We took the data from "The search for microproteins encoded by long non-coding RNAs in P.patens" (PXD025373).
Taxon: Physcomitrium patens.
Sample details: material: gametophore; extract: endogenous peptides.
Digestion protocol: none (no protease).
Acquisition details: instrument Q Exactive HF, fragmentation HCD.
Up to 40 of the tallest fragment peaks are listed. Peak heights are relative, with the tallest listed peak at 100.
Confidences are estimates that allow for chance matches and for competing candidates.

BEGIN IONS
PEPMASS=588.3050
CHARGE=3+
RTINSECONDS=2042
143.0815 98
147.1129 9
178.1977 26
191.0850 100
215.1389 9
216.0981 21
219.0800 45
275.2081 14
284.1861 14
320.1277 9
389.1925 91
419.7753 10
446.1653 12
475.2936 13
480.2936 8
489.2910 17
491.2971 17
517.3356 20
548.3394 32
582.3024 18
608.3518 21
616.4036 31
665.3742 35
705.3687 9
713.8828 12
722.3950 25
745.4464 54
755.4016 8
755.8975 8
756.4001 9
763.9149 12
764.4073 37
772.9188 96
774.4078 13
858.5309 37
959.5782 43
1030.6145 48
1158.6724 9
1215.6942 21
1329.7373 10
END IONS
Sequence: SMTNNGQATIEVELKK
Assignment confidence: 50%
Not ruled out: SMTNNGQATLEVELKK - 50%
Fragment ions, taking the likeliest candidate:
a2: 191.0850
y14^2+: 772.9188
y6: 745.4464
y9: 1030.6145
b2: 219.0800
y8: 959.5782
y14-NH3^2+: 764.4073
y7: 858.5309
y12^2+: 665.3742
y5: 616.4036
y13^2+: 722.3950
y11: 1215.6942
y11^2+: 608.3518
internal TN: 216.0981
y4: 517.3356
parent-H2O^3+: 582.3024
y2: 275.2081
y13-NH3^2+: 713.8828
y14-H2O^2+: 763.9149
y12: 1329.7373
b3: 320.1277
y1: 147.1129
y10: 1158.6724
internal TI: 215.1389
y8^2+: 480.2936